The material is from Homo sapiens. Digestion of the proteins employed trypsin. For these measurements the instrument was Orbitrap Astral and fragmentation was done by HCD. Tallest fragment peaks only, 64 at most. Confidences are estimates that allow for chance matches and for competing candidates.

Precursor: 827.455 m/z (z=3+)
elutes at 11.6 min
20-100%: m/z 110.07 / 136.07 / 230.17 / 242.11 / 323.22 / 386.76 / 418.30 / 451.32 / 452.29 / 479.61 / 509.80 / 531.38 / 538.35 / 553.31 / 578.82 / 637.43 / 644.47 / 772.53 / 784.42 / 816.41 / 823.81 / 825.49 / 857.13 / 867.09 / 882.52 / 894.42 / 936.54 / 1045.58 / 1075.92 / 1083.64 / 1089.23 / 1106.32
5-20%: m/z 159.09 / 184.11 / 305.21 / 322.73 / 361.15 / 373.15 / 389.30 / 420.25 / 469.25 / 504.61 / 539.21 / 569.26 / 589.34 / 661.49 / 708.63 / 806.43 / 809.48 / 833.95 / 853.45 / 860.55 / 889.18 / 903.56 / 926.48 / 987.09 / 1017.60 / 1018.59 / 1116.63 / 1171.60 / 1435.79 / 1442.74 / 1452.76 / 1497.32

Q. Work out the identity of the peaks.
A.
- y1, 451.32
- y2, 538.35
- y3, 637.43
- y5, 825.49
- y6, 882.52
- y7, 1045.58
- y8, 1116.63
- b1, 418.30
- b2, 531.38
- b3, 644.47
- b4, 772.53
- b5, 903.56
- b6, 1018.59
- b11, 1435.79
- immonium Y, 136.07
- intact tag, 305.21

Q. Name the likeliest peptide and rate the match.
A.
  [TMTpro]-LLLQMDSSATAYGSTVSK[TMTpro] (prob. 99%)

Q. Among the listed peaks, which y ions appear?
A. y1, y2, y3, y5, y6, y7 and y8.

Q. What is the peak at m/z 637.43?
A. The identity of the m/z 637.43 peak is y3: the last 3 residues (VSK), charge 1+.

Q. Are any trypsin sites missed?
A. No, none.

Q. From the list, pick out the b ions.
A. b1, b2, b3, b4, b5, b6 and b11.